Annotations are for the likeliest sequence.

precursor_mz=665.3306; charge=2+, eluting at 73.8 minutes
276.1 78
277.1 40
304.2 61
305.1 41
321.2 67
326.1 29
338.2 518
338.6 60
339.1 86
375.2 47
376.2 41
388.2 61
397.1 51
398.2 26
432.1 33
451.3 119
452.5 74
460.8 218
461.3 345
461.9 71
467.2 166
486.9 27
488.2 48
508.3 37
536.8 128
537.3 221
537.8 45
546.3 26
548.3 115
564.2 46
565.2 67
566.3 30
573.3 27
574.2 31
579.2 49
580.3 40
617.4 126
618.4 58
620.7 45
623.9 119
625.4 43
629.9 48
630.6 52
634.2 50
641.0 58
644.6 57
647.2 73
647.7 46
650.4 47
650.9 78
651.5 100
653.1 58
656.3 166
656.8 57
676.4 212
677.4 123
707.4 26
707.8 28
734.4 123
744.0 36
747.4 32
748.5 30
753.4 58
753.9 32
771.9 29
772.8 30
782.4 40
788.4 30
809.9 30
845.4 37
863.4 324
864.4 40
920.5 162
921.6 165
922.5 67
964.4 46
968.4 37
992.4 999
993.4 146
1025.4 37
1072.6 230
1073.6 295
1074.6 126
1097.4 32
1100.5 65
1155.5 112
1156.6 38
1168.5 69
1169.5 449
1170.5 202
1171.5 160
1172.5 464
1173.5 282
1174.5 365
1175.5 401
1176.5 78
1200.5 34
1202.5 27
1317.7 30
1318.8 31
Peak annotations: y2 +YR = 338.2, y3 +E = 467.2, y5 +WE = 782.4, y6 +W = 968.4, b2 +[+304.2071]-GW = 548.3, b3 +W = 734.4, b4 +E = 863.4, b5 +E = 992.4, b6 +Y = 1155.5, y2-NH3 = 321.2, y4-NH3 = 579.2, b4-H2O = 845.4, prec-H2O++ = 656.3, b4 13C = 864.4, b5 13C = 993.4, b6 13C = 1156.6
Top candidate: [+304.2071]-GWWEEYR
Reliability: 99%
Also possible: none
Elemental formula: C57[13C]7H85N13[15N]2O16 | Mass error: -0.6 ppm | Share of listed intensity explained: 27% | Backbone bonds with an ion: 6 of 6 | Observed mass: 1328.647 Da

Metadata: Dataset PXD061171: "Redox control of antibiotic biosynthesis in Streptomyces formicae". The sample was sourced from Streptomyces formicae. Recorded for this sample: material: whole-cell biomass; medium: SFM agar; time: 5 days growth. Enzyme: trypsin. MS2 spectra: CID, acquired on Orbitrap Eclipse. Fragment m/z values are accurate only to about 0.5.